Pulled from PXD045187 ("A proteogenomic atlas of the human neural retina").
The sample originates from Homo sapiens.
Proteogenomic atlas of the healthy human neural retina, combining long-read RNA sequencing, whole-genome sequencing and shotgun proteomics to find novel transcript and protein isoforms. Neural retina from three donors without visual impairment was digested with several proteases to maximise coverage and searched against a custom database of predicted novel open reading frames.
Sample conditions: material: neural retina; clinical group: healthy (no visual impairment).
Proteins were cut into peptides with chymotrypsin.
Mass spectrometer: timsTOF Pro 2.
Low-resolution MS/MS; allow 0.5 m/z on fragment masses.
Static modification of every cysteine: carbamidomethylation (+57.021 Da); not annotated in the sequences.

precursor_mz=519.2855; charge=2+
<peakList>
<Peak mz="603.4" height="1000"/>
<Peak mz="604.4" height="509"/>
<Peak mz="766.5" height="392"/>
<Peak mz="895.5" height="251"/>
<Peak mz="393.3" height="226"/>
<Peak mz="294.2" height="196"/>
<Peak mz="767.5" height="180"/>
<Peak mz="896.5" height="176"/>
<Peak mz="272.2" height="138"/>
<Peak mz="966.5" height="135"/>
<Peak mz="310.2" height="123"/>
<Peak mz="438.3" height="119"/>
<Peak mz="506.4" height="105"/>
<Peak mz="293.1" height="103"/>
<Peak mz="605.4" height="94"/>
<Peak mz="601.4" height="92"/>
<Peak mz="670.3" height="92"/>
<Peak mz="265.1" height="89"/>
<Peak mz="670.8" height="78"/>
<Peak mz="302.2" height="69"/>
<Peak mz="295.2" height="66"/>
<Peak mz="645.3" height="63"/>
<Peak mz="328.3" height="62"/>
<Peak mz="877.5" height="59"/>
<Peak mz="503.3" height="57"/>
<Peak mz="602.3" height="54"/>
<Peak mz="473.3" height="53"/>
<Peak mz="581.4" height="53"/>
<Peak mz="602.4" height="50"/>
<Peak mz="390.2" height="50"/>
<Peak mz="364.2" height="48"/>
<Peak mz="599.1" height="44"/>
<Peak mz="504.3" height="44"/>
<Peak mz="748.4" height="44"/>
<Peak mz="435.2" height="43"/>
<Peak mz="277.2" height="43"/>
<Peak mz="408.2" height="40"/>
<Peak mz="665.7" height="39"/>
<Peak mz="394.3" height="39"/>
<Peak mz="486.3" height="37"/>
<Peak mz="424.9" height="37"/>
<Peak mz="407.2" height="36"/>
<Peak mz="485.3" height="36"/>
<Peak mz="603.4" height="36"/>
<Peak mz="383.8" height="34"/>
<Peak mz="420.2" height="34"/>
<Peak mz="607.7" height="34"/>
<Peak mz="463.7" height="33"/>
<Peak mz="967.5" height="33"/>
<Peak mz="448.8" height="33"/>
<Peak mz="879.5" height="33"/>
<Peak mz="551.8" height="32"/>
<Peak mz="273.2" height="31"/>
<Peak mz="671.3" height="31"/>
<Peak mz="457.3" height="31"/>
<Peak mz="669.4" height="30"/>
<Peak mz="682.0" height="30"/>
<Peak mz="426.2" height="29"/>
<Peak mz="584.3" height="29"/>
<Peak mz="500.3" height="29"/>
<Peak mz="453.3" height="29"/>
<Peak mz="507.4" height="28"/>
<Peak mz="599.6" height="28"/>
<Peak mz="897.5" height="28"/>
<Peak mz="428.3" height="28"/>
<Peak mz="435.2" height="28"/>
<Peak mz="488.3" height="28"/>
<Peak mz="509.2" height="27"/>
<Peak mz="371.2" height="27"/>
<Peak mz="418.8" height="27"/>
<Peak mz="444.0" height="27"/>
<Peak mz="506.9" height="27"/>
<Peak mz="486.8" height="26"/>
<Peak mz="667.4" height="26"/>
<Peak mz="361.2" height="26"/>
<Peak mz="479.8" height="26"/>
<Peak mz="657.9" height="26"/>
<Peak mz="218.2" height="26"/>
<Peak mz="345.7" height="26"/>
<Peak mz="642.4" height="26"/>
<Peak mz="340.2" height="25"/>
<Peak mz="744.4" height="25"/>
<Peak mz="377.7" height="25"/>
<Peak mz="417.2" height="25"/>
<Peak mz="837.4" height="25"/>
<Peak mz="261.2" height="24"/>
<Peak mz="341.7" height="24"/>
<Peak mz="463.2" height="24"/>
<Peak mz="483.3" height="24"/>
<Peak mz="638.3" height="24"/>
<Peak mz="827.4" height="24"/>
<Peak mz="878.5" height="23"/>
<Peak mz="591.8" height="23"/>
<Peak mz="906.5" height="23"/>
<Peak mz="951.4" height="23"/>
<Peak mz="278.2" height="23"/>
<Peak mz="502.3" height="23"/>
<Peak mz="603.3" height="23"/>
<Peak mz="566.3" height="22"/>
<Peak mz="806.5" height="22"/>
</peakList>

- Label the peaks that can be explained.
  b3 (272.2) | y2-NH3 (277.2) | y2 (294.2) | y3 (393.3) | y3 isotope (394.3) | b4-H2O (417.2) | b4 (435.2) | y4 (506.4) | y5 (603.4) | b6 (645.3) | b7 (744.4) | y6 (766.5) | y6 isotope (767.5) | y7-H2O (877.5) | y7 (895.5) | y7 isotope (896.5) | y8 (966.5) | y8 isotope (967.5)

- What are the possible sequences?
  AAEYPIVKF
Conf.: almost certain
Competing matches: none

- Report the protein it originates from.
  Phosducin (PDC, P20941), residues 159 to 167.

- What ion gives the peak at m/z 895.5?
  m/z 895.5 is due to y7, that is, the last 7 residues (EYPIVKF), charge 1+.

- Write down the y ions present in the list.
  y2, y3, y4, y5, y6, y7 and y8.

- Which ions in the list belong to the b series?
  b3, b4, b6 and b7.